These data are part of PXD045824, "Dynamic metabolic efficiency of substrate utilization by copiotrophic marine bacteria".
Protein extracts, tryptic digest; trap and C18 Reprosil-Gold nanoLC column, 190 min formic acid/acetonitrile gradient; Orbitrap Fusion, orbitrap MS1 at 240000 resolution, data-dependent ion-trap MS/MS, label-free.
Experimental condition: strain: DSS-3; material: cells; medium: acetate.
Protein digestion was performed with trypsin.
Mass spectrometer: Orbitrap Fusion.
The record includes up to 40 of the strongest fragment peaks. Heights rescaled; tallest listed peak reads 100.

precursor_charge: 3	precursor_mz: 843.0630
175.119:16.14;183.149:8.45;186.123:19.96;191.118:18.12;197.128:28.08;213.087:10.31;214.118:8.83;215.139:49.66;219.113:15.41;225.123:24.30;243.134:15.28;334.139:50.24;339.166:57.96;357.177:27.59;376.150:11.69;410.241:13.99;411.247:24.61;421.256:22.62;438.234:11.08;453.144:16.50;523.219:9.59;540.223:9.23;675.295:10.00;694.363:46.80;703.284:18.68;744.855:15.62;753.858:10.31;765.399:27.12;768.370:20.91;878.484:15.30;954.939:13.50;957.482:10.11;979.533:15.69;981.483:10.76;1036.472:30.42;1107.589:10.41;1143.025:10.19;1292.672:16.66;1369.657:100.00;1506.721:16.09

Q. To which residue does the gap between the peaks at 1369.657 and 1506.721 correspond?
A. The interval measures 137.064 and matches histidine (H), residue mass 137.059.

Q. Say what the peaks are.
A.
y1: 175.119
y3: 421.256
y6: 768.370
y8: 981.483
y11: 1369.657
y12: 1506.721
y12^2: 753.858
y15^2: 954.939
y16^2: 1036.472
y18^2: 1143.025
b2: 243.134
b3: 357.177
y12-H2O^2: 744.855
b2-H2O: 225.123
b3-H2O: 339.166
b4-H2O: 438.234
a2: 215.139
NV-CO internal: 186.123
NV internal: 214.118
YC[Carbamidomethyl]E internal: 453.144
C[Carbamidomethyl]EIH internal: 540.223

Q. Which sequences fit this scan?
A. ELNVYC[Carbamidomethyl]EIHPYQNVTMDFVR
How sure: 0.99

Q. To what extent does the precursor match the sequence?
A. The calculated value is m/z 843.0630, and the resulting error is 0.0 ppm.

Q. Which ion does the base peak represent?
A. The signal at m/z 1369.657 is annotated y11: the last 11 residues (PYQNVTMDFVR), charge 1+.

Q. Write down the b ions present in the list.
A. b2 and b3.